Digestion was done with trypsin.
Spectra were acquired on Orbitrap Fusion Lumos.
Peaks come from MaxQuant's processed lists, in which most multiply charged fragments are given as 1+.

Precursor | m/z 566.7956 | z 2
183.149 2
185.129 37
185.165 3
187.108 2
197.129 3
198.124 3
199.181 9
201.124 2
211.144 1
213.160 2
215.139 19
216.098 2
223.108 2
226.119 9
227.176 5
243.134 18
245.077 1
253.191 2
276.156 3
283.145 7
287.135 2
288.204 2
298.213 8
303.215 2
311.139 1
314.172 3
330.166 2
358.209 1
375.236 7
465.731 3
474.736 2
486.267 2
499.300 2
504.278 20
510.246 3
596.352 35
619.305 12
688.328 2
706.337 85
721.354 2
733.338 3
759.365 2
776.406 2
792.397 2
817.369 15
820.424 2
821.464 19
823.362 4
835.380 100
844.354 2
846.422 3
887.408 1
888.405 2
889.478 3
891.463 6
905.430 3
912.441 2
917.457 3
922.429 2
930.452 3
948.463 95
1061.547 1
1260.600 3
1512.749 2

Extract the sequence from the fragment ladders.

Precursor: m/z 566.7956; charge: 2+; neutral mass: 1131.577 Da.

We read the y series from the C-terminus, starting from water plus a proton (19.018):
y2 288.204: +269.186 = possibly L/I + R
y3 375.236: +87.032 = S
y4 504.278: +129.042 = E
y5 619.305: +115.027 = D
y6 706.337: +87.032 = S
y7 835.380: +129.043 = E
y8 948.463: +113.083 = L/I
y9 1061.547: +113.084 = L/I
Last y ion to MH+: 71.04 = A

For the b series, read from the N-terminus and start from a proton (1.007):
b2 185.129: +184.122 = possibly A + L/I
b3 298.213: +113.084 = L/I

These steps get as far as ALLESDES<269.186>, leaving the gaps open. Mass does not tell L from I, so L stands for either.

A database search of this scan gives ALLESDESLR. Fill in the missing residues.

- LR: calculated 269.185, observed 269.186
Total: 1131.577 Da calculated, 1131.577 Da from the precursor.

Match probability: 0.99
Peak assignments: 185.129: b2; 199.181: internal LL-CO; 201.124: internal SL; 215.139: internal LE-CO; 227.176: internal LL; 243.134: internal LE; 245.077: internal DE; 288.204: y2; 298.213: b3; 330.166: internal LES; 358.209: y3-NH3; 375.236: y3; 465.731: y8-H2O²⁺; 474.736: y8²⁺; 486.267: y4-H2O; 504.278: y4; 619.305: y5; 688.328: y6-H2O; 706.337: y6; 817.369: y7-H2O; 835.380: y7; 930.452: y8-H2O; 948.463: y8; 1061.547: y9